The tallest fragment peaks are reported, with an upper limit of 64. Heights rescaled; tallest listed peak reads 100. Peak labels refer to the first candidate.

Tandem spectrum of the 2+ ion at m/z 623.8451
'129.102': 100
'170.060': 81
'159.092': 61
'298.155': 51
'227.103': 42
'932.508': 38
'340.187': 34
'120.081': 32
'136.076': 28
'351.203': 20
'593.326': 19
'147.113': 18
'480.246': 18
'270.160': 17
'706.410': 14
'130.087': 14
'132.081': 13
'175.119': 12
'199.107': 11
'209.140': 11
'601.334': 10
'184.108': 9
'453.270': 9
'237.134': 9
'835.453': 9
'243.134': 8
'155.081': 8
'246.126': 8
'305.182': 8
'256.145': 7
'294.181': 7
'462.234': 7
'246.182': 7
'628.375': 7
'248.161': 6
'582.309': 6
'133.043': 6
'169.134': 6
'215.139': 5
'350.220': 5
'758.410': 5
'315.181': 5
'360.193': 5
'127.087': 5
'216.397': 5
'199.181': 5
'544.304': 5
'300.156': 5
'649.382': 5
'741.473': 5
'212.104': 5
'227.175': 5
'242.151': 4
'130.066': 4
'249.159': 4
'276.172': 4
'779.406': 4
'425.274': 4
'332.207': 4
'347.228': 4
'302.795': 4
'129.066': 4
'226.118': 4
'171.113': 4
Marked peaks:
  147.11 y1 +K
  294.18 y2 +F
  351.20 y3 +G
  480.25 y4 +E
  593.33 y5 +L
  706.41 y6 +I
  835.45 y7 +E
  932.51 y8 +P
  315.18 b2 +WK
  129.10 y1-H2O
  130.09 y1-NH3
  276.17 y2-H2O
  462.23 y4-H2O
  298.16 b2-NH3
  300.16 LEG internal
  340.19 PEI internal
  453.27 PEIL internal
  582.31 PEILE internal
  120.08 F immonium
  159.09 W immonium
Match: WKPEILEGFK 99%
Mods: none
Molecular formula: C61H91N13O15
Error: -0.1 ppm
Bonds covered: 8 of 9
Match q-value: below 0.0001
Order not fixed by the main ion series: W1-K2

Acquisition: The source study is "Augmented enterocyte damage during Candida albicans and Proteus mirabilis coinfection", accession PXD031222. Species listed for the study: Candida albicans and Proteus mirabilis HI4320. Sample conditions: strain: HI4320; medium: KBM cell culture medium; treatment: none (unconditioned medium); time: 5 h. Proteolytic enzyme: trypsin. The data come from Q Exactive HF.